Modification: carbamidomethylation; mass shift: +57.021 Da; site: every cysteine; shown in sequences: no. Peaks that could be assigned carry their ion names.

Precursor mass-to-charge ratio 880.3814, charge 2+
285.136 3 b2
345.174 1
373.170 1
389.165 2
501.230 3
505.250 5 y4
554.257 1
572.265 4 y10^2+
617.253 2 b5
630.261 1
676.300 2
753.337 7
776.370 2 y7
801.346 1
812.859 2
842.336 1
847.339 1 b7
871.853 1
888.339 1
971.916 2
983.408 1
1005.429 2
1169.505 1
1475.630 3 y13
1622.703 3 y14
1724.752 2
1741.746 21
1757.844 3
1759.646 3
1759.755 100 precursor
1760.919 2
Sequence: HFSNMETHGVDWGSR
ID confidence: 90%
PTMs: none; Chemical formula: C75H106N24O24S; Theoretical neutral mass: 1758.7533 Da; Error: -2.8 ppm; Neutral mass: 1758.748 Da

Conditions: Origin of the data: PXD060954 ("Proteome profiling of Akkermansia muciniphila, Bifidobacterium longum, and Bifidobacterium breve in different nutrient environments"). The sample comes from Akkermansia muciniphila ATCC BAA-835. Protease used: trypsin. Which instrument? timsTOF Pro.